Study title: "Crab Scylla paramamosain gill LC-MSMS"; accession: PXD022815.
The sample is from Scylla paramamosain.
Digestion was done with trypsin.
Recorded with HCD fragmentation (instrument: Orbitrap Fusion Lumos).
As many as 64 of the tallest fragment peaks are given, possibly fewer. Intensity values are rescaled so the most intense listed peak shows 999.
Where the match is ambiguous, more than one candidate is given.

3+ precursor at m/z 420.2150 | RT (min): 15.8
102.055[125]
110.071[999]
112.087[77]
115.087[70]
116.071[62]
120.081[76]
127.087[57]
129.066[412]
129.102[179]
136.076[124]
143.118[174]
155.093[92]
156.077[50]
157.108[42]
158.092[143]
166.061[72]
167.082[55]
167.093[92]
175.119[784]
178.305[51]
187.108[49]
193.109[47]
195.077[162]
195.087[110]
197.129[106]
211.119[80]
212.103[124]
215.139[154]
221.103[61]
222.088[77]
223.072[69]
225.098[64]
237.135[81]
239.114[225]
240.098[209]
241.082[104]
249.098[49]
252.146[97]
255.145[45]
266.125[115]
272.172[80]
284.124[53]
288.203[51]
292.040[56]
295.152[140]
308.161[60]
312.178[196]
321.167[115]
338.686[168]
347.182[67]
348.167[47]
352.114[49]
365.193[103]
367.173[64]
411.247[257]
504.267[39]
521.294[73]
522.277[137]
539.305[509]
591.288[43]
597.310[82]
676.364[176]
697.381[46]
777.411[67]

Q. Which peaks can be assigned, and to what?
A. 102.06 -> imm E, 110.07 -> imm H, 112.09 -> imm R-17, 157.11 -> y1-18, 158.09 -> y1-17, 175.12 -> y1, 197.13 -> internal-LT-18, 211.12 -> internal-TH-28, 212.10 -> a2, 215.14 -> internal-LT, 221.10 -> internal-TH-18, 222.09 -> b2-18, 223.07 -> b2-17, 237.14 -> internal-VH, 239.11 -> internal-TH, 240.10 -> b2, 266.13 -> internal-HQ, 295.15 -> y2-17, 312.18 -> y2, 338.69 -> y5(2+), 352.11 -> b3-17, 365.19 -> internal-HQV, 367.17 -> internal-THQ, 411.25 -> y3, 521.29 -> y4-18, 522.28 -> y4-17, 539.31 -> y4, 676.36 -> y5, 777.41 -> y6

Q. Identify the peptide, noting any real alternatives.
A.
#1 (-17.03)-QQELTHQVHR (confidence 99%)

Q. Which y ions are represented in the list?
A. y1, y2, y3, y4, y5 and y6.

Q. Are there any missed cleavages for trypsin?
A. The peptide contains none.

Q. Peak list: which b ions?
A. b2.